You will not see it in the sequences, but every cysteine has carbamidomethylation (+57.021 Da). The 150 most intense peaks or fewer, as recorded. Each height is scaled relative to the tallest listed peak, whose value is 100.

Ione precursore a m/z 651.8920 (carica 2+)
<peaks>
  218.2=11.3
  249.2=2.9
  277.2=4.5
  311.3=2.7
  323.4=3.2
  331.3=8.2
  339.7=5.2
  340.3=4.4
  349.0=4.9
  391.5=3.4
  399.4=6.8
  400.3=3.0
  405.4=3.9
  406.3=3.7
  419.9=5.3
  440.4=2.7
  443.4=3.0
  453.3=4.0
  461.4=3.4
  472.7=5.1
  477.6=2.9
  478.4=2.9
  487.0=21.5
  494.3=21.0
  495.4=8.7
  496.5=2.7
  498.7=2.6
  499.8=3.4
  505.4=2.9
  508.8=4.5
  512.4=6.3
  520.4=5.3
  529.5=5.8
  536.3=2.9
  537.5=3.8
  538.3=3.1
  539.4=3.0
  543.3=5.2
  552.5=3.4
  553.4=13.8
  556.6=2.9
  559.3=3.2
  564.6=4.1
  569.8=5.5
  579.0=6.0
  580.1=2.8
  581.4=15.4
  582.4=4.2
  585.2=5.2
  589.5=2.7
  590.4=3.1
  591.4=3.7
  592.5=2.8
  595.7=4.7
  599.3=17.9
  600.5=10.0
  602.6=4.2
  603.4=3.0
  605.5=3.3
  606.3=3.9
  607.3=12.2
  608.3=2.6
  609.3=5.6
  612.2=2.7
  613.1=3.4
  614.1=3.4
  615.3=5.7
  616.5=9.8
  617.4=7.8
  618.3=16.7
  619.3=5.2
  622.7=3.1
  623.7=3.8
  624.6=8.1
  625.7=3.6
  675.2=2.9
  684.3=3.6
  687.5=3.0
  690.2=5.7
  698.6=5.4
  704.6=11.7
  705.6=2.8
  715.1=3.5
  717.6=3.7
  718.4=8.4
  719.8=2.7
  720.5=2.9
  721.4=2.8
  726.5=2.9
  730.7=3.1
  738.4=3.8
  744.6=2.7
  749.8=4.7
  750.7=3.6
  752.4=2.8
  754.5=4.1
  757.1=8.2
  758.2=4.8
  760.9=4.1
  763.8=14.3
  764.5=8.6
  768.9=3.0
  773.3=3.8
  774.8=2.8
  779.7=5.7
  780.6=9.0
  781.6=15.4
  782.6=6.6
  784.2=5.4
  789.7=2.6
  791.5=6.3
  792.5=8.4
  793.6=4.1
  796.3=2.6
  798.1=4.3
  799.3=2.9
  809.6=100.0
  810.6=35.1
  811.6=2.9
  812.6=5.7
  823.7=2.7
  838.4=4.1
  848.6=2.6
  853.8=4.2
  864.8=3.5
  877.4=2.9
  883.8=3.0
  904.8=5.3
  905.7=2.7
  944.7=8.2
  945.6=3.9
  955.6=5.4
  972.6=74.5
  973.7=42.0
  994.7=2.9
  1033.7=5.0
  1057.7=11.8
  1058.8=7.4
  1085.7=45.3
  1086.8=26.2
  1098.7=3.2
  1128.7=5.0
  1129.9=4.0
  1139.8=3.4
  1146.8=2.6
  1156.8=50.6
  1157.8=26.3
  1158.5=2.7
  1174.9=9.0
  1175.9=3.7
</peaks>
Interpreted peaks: b7 809.6; b8 972.6; b10 1156.8; b9 1085.7; b8 13C 973.7; b7 13C 810.6; b10 13C 1157.8; b9 13C 1086.8; b8^2 487.0; y4 or b4-18 494.3; b5 599.3; b5-18 581.4; y5 607.3; a9 1057.7; y6 704.6; y2 218.2; b7-17 792.5; y3 331.3; b3 399.4; b4 512.4; b8-17 955.6; y9 1033.7; b7-17 13C 793.6; y5-17 590.4; y6-17 687.5; y6 13C 705.6; y10 1146.8; y5 13C 608.3
Match: RLEISPIYLAK
Conf.: 0.99
Monoisotopic mass: 1301.7707 Da; Matched intensity: 51%; Bond coverage: 10 of 10; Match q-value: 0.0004; Source protein: Solute-binding protein family 5 domain-containing protein (mhp164, Q601N8); Organism: Mesomycoplasma hyopneumoniae; Precursor neutral mass: 1301.769 Da; Residues the ladder does not order: none

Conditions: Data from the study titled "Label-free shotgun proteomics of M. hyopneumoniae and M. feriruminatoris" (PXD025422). The study covers Mesomycoplasma hyopneumoniae 232 and Mycoplasma feriruminatoris. enzyme=trypsin. Spectra were recorded on LTQ Orbitrap Velos using CID fragmentation. Fragments were measured at unit resolution, so match them within 0.5 m/z.